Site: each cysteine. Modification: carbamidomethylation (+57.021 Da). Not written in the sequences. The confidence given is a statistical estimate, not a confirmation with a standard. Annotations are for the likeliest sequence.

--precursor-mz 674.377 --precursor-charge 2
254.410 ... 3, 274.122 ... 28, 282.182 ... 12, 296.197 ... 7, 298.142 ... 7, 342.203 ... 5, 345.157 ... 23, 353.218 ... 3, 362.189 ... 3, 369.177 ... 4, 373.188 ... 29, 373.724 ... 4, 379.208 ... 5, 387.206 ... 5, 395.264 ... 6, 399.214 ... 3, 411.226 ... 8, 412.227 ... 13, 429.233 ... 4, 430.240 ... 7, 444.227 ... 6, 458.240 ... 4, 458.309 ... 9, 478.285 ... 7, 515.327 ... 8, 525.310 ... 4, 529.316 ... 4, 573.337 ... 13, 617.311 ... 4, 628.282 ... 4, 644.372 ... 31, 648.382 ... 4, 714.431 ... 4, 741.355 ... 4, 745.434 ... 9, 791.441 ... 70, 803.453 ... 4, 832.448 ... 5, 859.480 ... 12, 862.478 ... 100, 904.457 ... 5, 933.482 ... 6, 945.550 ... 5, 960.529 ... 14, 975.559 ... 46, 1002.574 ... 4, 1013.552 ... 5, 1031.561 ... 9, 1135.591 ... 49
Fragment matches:
458.309,y4
573.337,y5 +D
644.372,y6 +A
791.441,y7 +F
862.478,y8 +A
975.559,y9 +L
1135.591,y10 +C
373.188,b3 +VLC
274.122,internal LC
345.157,internal CLA
387.206,internal LCL
458.240,internal LCLA
Possible identities:
1. VLCLAFADLVAR | 99%
Backbone bonds with an ion: 7 of 11
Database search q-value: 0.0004
Protein's organism: Myxococcus xanthus
Precursor neutral mass: 1346.739 Da
Termini: one end was not made by the enzyme

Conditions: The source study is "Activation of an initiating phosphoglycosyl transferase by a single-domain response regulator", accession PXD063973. Sample origin: Myxococcus xanthus DK 1622. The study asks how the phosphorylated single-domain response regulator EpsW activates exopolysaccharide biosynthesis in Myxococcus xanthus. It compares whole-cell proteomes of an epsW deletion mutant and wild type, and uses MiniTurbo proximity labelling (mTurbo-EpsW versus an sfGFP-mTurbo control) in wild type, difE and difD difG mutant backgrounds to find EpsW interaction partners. Protease: trypsin. Spectra from Orbitrap Exploris 480, fragmentation method HCD.